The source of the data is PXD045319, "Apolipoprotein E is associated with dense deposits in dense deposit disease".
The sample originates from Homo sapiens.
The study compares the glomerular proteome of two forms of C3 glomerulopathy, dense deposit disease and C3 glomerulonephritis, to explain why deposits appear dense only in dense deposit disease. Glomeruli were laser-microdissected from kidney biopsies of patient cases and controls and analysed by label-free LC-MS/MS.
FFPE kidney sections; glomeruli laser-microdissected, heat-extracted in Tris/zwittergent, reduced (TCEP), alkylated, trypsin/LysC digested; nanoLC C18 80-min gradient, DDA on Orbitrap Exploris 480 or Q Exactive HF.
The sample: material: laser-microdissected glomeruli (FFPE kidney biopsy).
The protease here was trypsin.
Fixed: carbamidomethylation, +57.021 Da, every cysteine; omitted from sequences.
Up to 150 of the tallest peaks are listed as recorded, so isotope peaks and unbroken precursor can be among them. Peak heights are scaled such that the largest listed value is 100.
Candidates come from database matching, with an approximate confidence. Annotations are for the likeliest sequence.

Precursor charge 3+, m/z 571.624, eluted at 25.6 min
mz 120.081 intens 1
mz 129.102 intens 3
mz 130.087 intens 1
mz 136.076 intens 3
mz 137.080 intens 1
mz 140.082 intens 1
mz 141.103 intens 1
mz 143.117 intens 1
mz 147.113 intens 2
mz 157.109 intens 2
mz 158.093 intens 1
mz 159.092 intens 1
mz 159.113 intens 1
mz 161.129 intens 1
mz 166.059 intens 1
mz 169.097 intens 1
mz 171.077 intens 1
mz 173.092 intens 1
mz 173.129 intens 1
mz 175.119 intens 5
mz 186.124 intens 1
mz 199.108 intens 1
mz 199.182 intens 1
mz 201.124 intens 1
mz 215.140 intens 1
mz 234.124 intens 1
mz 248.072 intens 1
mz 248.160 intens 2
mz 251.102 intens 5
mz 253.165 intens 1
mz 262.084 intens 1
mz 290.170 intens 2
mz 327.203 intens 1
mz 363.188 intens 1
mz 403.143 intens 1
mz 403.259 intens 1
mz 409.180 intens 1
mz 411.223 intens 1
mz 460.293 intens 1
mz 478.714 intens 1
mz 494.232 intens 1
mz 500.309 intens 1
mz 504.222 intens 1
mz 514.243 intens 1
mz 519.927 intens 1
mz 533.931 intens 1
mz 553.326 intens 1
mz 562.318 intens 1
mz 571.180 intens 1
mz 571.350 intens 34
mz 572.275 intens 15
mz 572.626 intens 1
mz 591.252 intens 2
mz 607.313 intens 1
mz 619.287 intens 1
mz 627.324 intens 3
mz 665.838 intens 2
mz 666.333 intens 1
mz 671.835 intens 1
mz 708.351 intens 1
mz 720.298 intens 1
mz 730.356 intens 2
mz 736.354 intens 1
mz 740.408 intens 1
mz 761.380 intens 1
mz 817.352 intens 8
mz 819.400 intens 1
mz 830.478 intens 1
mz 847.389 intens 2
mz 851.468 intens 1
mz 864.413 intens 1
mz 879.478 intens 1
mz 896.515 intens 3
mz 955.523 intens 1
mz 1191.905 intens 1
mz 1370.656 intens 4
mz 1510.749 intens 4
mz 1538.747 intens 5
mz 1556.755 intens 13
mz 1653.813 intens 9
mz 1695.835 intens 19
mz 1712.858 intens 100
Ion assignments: no assignments
Peptide: none found